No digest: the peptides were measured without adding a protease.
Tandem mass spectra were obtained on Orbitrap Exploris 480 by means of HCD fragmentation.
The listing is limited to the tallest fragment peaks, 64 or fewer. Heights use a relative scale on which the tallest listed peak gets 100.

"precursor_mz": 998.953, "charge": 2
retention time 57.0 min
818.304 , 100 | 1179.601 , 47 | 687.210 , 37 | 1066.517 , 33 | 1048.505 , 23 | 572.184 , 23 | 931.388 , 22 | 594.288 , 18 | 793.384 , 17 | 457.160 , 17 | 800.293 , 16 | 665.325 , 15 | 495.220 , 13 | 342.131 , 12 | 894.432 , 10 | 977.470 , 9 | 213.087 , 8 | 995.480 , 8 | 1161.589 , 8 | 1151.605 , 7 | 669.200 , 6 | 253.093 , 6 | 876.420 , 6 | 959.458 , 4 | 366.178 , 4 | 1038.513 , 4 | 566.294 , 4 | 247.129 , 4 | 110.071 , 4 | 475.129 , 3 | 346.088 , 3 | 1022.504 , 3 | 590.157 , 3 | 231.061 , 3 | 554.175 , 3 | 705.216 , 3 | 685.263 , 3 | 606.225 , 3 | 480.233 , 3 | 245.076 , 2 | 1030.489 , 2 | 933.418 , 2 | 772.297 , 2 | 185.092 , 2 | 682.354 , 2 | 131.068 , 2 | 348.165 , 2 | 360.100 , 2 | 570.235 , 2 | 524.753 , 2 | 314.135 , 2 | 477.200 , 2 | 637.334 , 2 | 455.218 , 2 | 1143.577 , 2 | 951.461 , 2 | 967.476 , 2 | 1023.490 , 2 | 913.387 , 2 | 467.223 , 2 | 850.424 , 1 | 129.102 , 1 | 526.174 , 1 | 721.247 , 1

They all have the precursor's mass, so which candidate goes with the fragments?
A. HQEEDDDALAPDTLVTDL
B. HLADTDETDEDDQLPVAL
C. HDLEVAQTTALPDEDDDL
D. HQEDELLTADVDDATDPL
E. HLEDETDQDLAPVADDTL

Answer C: HDLEVAQTTALPDEDDDL.

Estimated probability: 0.99
Peak labels: 247.129 is y2 | 606.225 is y5 | 721.247 is y6 | 818.304 is y7 | 931.388 is y8 | 253.093 is b2 | 366.178 is b3 | 495.220 is b4 | 594.288 is b5 | 665.325 is b6 | 793.384 is b7 | 894.432 is b8 | 995.480 is b9 | 1066.517 is b10 | 1179.601 is b11 | 800.293 is y7-H2O | 913.387 is y8-H2O | 348.165 is b3-H2O | 876.420 is b8-H2O | 977.470 is b9-H2O | 1048.505 is b10-H2O | 524.753 is b10-H2O²⁺ | 1161.589 is b11-H2O | 467.223 is a4 | 566.294 is a5 | 637.334 is a6 | 1151.605 is a11 | 185.092 is int(PD-CO) | 213.087 is int(PD) | 231.061 is int(DD) | 245.076 is int(DE) | 342.131 is int(PDE) | 346.088 is int(DDD) | 475.129 is int(DEDD) | 572.184 is int(PDEDD) | 687.210 is int(PDEDDD) | 110.071 is Imm-H